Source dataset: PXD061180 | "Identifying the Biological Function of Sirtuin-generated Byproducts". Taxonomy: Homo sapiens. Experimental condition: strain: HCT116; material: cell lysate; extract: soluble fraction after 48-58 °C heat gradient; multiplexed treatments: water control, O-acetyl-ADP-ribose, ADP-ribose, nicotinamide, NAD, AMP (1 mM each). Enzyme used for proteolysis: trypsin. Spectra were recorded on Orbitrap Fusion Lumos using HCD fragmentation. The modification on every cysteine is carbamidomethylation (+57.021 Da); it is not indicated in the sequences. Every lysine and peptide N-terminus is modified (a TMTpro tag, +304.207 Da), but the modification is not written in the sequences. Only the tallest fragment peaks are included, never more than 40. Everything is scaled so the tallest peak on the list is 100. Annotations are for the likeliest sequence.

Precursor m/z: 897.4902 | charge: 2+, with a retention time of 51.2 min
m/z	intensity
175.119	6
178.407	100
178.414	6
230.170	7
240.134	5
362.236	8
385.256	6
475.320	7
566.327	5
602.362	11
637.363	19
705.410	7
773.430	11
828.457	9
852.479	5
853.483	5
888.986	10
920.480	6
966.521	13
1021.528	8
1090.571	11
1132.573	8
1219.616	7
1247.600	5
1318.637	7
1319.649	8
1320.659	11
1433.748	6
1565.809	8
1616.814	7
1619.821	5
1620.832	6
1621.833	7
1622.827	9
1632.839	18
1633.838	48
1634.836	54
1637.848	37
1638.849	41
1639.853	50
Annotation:
y1: 175.119
y5: 602.362
y7: 828.457
y11: 1319.649
b1: 362.236
b2: 475.320
b4: 705.410
b5: 852.479
b6: 966.521
b10: 1433.748
b5 isotope: 853.483
y11 isotope: 1320.659
Potential peptides: {"GLTEFNPEIQVSR": 0.90}
Mods: only the fixed ones
Molecular formula: C73[13C]7H129N19[15N]2O25
Theoretical neutral mass: 1792.9644 Da
Precursor mass error: +0.8 ppm
Explained intensity: 16%
From protein: RCC1-like G exchanging factor-like protein (RCC1L, Q96I51)
Position in protein: 386-398
Organism: Homo sapiens
Observed mass: 1792.966 Da
Termini: one end was not made by the enzyme
Order not fixed by the main ion series: T3-E4, P7-E8, I9-Q10, V11-S12